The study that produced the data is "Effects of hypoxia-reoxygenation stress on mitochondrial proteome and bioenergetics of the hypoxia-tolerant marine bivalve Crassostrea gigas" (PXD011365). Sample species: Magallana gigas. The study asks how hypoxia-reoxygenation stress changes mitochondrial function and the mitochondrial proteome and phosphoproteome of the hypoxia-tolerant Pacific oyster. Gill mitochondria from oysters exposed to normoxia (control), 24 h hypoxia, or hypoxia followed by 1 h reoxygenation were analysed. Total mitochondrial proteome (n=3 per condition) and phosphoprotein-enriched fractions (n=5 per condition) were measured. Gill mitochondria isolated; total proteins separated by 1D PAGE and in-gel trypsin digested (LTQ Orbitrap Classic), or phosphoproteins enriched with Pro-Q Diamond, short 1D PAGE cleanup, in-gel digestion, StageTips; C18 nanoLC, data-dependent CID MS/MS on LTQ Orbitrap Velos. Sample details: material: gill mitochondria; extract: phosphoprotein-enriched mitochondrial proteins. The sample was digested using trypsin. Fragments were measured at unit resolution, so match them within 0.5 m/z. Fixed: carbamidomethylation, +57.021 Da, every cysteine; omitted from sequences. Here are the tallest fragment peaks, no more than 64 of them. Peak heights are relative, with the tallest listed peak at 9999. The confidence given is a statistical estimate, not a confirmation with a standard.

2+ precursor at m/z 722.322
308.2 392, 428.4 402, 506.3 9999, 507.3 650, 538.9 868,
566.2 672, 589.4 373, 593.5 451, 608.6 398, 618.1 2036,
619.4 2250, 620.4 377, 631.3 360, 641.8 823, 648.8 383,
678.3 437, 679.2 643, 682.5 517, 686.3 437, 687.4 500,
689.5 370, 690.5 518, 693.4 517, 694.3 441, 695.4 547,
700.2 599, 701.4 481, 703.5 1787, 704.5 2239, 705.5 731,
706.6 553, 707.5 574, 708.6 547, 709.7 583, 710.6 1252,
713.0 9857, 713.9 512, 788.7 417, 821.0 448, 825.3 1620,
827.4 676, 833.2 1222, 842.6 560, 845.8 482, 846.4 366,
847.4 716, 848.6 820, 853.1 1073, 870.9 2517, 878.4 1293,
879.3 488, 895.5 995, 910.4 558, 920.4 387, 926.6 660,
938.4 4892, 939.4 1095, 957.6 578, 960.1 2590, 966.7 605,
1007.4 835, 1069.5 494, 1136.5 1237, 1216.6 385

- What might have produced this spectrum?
  FCEECVIPYAR - firm, 99%

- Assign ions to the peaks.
  308.2 b2, 506.3 y4, 507.3 y4+i, 566.2 b4, 619.4 y5, 620.4 y5+i, 648.8 y10(2+), 713.0 p-18(2+), 825.3 b6, 878.4 y7, 879.3 y7+i, 910.4 a7, 920.4 b7-18, 938.4 b7, 939.4 b7+i, 1007.4 y8, 1136.5 y9

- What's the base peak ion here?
  At m/z 506.3 the ion is y4, which denotes the last 4 residues (PYAR), charge 1+.

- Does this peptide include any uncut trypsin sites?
  Missed sites: 0.

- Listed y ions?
  y4, y5, y7, y8, y9 and y10.

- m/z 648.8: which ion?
  Peak at m/z 648.8, assigned y10(2+): the last 10 residues (CEECVIPYAR), charge 2+.